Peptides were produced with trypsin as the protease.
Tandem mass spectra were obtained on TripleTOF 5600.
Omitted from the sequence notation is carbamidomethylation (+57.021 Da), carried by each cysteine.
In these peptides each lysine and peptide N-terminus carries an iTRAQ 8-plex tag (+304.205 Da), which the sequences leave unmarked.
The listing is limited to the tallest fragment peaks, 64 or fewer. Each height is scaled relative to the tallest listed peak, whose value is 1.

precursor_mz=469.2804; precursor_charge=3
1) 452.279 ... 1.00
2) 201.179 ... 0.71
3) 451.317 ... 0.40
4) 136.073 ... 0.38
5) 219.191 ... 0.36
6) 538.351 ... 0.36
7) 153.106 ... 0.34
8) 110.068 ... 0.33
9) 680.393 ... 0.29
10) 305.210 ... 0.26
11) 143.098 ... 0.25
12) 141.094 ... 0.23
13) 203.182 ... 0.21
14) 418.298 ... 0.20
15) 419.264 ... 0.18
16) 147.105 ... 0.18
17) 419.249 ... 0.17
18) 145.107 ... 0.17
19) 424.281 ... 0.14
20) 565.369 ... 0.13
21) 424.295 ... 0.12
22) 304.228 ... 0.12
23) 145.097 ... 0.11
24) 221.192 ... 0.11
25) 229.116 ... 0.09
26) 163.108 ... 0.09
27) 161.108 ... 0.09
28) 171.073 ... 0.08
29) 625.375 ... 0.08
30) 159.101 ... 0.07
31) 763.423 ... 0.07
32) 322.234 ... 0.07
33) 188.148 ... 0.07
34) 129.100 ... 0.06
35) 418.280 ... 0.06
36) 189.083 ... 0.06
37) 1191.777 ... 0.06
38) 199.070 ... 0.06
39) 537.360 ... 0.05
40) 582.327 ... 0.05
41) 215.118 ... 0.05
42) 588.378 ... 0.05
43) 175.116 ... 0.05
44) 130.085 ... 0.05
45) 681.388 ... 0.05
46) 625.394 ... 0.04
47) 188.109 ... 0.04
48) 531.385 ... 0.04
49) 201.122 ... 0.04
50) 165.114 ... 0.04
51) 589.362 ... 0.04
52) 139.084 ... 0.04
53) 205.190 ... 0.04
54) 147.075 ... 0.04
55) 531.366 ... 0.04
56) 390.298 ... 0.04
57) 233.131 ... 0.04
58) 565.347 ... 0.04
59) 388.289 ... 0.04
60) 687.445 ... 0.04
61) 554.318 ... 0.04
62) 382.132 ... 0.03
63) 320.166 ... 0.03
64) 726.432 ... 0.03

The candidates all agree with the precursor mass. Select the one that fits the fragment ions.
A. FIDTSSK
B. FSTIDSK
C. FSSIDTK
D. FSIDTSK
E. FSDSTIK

(A)
Compare the matched b and y ions: 7 for A, 3 for B, 2 for C, 3 for D and 2 for E.

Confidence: 99%
Fragment matches:
| m/z | ion |
|---|---|
| 305.210 | intact tag |
| 424.281 | a1 |
| 451.317 | y1 |
| 452.279 | b1 |
| 538.351 | y2 |
| 565.369 | b2 |
| 625.375 | y3 |
| 680.393 | b3 |
| 726.432 | y4 |
| 763.423 | b4-H2O |